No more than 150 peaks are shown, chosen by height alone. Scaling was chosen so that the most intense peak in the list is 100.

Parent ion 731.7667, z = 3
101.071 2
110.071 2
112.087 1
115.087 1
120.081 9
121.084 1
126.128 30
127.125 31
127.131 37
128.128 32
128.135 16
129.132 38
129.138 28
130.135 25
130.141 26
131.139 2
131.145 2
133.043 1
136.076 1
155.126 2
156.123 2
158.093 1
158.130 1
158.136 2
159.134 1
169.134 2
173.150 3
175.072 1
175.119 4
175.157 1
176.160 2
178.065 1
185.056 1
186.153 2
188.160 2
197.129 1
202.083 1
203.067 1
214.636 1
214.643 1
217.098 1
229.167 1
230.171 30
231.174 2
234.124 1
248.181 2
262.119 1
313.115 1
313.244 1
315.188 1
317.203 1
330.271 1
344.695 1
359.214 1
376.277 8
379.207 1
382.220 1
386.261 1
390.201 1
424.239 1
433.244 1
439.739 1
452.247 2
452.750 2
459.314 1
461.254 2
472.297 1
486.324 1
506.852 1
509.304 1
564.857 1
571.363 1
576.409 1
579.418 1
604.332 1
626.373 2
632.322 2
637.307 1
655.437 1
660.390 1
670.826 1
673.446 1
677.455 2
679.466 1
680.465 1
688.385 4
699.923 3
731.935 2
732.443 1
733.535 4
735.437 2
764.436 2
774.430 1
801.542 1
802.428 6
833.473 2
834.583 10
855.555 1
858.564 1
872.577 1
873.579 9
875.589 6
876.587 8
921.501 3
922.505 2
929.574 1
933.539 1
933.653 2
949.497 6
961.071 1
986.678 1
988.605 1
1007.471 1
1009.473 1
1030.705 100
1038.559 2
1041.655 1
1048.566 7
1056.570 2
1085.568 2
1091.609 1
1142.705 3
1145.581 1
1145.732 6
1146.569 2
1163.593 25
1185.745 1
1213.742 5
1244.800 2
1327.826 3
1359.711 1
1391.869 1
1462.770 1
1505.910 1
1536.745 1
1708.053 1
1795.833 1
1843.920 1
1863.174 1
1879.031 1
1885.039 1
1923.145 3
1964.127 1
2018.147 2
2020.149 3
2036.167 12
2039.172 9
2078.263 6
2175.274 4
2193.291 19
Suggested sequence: DSQK[TMT6plex]NFVDPVTK[TMT6plex]K[TMT6plex]
Match probability: 0.99
Monoisotopic mass: 2192.2774 Da
Share of listed intensity explained: 77%
Cleavages seen: 12 of 12
Protein's organism: Homo sapiens
Measured neutral mass: 2192.278 Da
Interpreted peaks:
101.07: Q immonium
120.08: F immonium
121.08: F immonium 13C
126.13: tag reporter
127.13: tag reporter
127.13: tag reporter
128.13: tag reporter
128.14: tag reporter
129.13: tag reporter
129.14: tag reporter
130.14: tag reporter
130.14: tag reporter
131.14: tag reporter
131.15: tag reporter
169.13: int PV-CO
175.07: a2
185.06: b2-H2O
197.13: int PV
203.07: b2
230.17: whole tag
231.17: whole tag 13C
234.12: int NF-CO
262.12: int NF
313.12: b3-H2O
344.70: b4++
376.28: y1
459.31: int TK[TMT6plex]
486.32: int QK[TMT6plex]
506.85: y5-H2O++
564.86: y6-NH3++
655.44: int PVTK[TMT6plex]
660.39: a4
688.39: b4
733.54: y2
774.43: a5
802.43: b5
834.58: y3
921.50: a6
922.51: a6 13C
933.65: y4
949.50: b6
1030.71: y5
1048.57: b7
1145.58: b8-H2O
1145.73: y6
1146.57: b8-NH3
1163.59: b8
1244.80: y7
1359.71: b10
1391.87: y8
1505.91: y9
1863.17: y10
2078.26: y12
2193.29: precursor

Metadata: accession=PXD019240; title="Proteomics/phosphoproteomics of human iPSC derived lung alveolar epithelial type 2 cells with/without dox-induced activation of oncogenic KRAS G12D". Taxon: Homo sapiens. Experimental condition: strain: iPSC line with NKX2-1 GFP and SFTPC tdTomato reporters; material: iPSC-derived alveolar epithelial type 2 cells; genotype: doxycycline-inducible KRAS G12D in AAVS1; extract: whole proteome; tmt mix: doxycycline vs vehicle. Digestion was done with trypsin. The peptides were measured on Q Exactive HF-X. Fragments with a clear isotope pattern were recalculated as singly charged ions.